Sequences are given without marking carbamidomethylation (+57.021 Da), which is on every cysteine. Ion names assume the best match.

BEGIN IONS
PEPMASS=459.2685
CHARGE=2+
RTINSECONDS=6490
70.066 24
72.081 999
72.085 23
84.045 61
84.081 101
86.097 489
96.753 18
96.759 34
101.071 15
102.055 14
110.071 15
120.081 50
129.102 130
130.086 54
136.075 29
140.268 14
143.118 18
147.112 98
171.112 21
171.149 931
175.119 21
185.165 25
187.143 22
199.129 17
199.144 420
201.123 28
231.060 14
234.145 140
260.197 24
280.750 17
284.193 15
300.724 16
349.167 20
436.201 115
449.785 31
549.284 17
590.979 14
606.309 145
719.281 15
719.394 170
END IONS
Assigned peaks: 147.112: y1 | 234.145: y2 | 349.167: y3 | 436.201: y4 | 549.284: y5 | 606.309: y6 | 719.394: y7 | 199.144: b2 | 129.102: y1-H2O | 130.086: y1-NH3 | 171.149: a2 | 143.118: int(LG-CO) | 171.112: int(LG) | 201.123: int(IS) | 72.081: V immonium | 84.081: K-NH3 immonium | 86.097: L/I immonium
Likeliest peptide: VVLGISDSK 99%
Calculated mass: 916.5229 Da
Explained intensity: 88%
Cleavages seen: 7 of 8
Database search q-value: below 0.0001
Order not shown by the fragments: none

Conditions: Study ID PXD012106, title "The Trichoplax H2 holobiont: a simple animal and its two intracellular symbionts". Organism(s): Trichoplax sp. H2. Sample details: material: whole animals. enzyme=trypsin. The instrument was Q Exactive, and the fragmentation method was HCD.